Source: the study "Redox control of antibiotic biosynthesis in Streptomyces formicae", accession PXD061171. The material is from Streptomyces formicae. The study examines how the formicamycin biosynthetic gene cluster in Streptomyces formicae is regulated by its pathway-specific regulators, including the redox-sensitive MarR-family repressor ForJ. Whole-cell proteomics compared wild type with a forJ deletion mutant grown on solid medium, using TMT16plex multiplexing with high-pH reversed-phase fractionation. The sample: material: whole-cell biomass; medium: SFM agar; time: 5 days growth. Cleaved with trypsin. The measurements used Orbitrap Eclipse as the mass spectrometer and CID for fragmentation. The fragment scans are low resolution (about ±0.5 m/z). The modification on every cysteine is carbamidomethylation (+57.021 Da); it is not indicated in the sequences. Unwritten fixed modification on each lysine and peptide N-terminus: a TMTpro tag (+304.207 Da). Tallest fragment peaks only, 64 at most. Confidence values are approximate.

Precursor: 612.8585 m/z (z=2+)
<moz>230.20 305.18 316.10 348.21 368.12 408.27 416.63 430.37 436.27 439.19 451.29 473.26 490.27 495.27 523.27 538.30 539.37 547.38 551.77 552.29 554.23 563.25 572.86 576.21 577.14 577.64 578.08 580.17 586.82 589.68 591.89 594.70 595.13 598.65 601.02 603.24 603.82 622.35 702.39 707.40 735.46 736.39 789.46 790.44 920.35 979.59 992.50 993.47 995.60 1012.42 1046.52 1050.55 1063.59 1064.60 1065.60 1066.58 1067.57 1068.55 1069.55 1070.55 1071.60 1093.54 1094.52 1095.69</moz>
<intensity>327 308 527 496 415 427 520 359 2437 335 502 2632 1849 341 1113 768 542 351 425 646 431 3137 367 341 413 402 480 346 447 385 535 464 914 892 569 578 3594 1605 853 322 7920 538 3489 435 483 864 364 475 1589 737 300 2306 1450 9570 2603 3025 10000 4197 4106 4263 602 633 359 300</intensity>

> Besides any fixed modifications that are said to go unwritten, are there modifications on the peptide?
No.

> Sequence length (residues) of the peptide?
A total of 8 residues.

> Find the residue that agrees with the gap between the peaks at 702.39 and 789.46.
Observed 87.07, residue mass 87.03, matched to serine (S).

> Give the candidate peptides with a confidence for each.
#1 MSVLPFAR | very high, 99%

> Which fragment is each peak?
408.27 [a1]; 436.27 [b1]; 473.26 [y4-NH3]; 490.27 [y4]; 495.27 [a2]; 523.27 [b2]; 603.82 [precursor-H2O²⁺]; 622.35 [b3]; 702.39 [y6]; 707.40 [a4]; 735.46 [b4]; 736.39 [b4 M+1]; 789.46 [y7]; 790.44 [y7 M+1]; 979.59 [b6]; 1050.55 [b7]